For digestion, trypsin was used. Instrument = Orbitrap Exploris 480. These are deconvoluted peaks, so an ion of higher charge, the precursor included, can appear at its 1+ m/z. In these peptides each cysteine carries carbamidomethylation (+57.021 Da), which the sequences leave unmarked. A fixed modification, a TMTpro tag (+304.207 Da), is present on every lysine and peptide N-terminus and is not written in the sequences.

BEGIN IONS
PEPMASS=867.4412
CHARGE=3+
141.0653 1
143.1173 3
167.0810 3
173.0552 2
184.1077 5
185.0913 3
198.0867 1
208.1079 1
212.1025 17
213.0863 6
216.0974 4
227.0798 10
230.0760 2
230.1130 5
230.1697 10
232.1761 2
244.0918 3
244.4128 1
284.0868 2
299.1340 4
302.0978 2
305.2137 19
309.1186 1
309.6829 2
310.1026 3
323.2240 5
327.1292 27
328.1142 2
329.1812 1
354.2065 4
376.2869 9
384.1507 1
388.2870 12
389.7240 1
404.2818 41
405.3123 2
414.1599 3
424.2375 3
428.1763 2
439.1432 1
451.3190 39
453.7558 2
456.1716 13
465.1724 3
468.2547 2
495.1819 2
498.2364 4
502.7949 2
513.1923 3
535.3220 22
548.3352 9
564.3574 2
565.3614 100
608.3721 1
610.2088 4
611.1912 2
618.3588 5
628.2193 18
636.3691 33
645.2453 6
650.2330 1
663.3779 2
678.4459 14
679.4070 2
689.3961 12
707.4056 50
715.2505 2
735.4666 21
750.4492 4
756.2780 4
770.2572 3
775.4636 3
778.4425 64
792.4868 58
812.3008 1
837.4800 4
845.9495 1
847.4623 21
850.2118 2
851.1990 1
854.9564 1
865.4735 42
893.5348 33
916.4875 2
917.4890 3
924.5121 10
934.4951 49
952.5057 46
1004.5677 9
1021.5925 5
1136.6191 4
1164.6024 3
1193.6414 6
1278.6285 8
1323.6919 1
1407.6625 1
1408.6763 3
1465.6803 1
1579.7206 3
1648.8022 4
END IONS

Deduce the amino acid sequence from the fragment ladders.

The precursor appears at m/z 867.4412 with charge 3+; its neutral mass is 2599.302 Da.

In the y series, reading runs from the C-terminus and begins at water plus a proton (19.018):
y1 451.3190: +432.3012 = K(+304.21)
y2 565.3614: +114.0424 = N
y3 678.4459: +113.0845 = L/I
y4 735.4666: +57.0207 = G
y5 792.4868: +57.0202 = G
y6 893.5348: +101.0480 = T
y7 1021.5925: +128.0577 = Q
y8 1136.6191: +115.0266 = D
y9 1193.6414: +57.0223 = G
y(n) 1648.8022: +455.1608 = residues left unassigned
Between the last y ion and the whole peptide (MH+): 951.51 = residues left unassigned

Take a proton (1.007) as the start and read the b series from the N-terminus:
b1 404.2818: +403.2745 = V with the terminal +304.21
b2 535.3220: +131.0402 = M
b3 636.3691: +101.0471 = T
b4 707.4056: +71.0365 = A
b5 778.4425: +71.0369 = A
b6 865.4735: +87.0310 = S
b7 952.5057: +87.0322 = S
b(n) 1278.6285: +326.1228 = tentatively Y + Y
b(n) 1407.6625: +129.0340 = E
b(n) 1579.7206: +172.0581 = tentatively D + G, order unknown

From these steps alone: VMTAASS[326.1228 Da]EGDQTGGLNK. Read L as L or I.

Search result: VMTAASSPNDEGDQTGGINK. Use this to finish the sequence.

326.1228 = PND (calculated 326.123)
The whole peptide comes to 2599.304 Da, against 2599.302 measured.

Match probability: 99%
Fragment assignments:
m/z 167.0810: int SP-H2O
m/z 173.0552: int GD
m/z 184.1077: int PN-CO
m/z 185.0913: int SP
m/z 198.0867: int TGG-H2O
m/z 212.1025: int PN
m/z 216.0974: int TGG
m/z 230.0760: int ND
m/z 230.1130: int QT
m/z 244.0918: int DQ
m/z 284.0868: int DEG-H2O
m/z 299.1340: int SPN
m/z 302.0978: int DEG
m/z 305.2137: tag ion
m/z 327.1292: int PND
m/z 329.1812: int TGGI
m/z 376.2869: a1
m/z 404.2818: b1
m/z 414.1599: int SPND
m/z 451.3190: y1
m/z 456.1716: int PNDE
m/z 513.1923: int PNDEG
m/z 535.3220: b2
m/z 548.3352: y2-NH3
m/z 565.3614: y2
m/z 608.3721: a3
m/z 618.3588: b3-H2O
m/z 628.2193: int PNDEGD
m/z 636.3691: b3
m/z 678.4459: y3
m/z 679.4070: a4
m/z 689.3961: b4-H2O
m/z 707.4056: b4
m/z 735.4666: y4
m/z 750.4492: a5
m/z 775.4636: y5-NH3
m/z 778.4425: b5
m/z 792.4868: y5
m/z 837.4800: a6
m/z 847.4623: b6-H2O
m/z 865.4735: b6
m/z 893.5348: y6
m/z 924.5121: a7
m/z 934.4951: b7-H2O
m/z 952.5057: b7
m/z 1004.5677: y7-NH3
m/z 1021.5925: y7
m/z 1136.6191: y8
m/z 1193.6414: y9
m/z 1278.6285: b10
m/z 1407.6625: b11
m/z 1579.7206: b13
m/z 1648.8022: y13